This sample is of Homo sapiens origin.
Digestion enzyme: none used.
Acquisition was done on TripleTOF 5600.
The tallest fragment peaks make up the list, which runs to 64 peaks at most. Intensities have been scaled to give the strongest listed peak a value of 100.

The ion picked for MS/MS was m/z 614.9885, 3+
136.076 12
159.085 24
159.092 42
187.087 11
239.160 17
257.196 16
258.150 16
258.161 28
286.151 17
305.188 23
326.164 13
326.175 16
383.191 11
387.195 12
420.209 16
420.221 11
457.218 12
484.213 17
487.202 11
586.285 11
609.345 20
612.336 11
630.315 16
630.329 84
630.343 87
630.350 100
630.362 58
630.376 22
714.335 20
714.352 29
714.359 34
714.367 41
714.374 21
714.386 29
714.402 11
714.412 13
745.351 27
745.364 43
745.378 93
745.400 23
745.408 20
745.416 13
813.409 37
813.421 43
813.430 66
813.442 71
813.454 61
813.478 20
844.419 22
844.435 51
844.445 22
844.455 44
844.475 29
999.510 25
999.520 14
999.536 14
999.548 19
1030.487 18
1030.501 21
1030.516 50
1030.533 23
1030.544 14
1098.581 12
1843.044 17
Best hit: KEEDLVVWVDPLDGTK
Certainty: confident, 99%
Next best: nothing close
Modifications: none; Elemental formula: C83H131N19O28; Calculated mass: 1841.9411 Da; Precursor mass error: +1.4 ppm; Backbone bonds with an ion: 9 of 15; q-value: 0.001; Observed mass: 1841.944 Da
Peak assignments:
  159.092 imm W
  258.150 b(2)+
  305.188 y(3)+
  326.175 int. DPL
  383.191 int. PLDG
  387.195 b(3)+
  420.209 y(4)+
  484.213 b(4)-H2O+
  487.202 int. EEDL
  612.336 y(6)-H2O+
  630.343 y(6)+
  714.367 b(6)+
  745.378 y(7)+
  813.430 b(7)+
  844.445 y(8)+
  999.510 b(8)+
  1030.516 y(9)+
  1098.581 b(9)+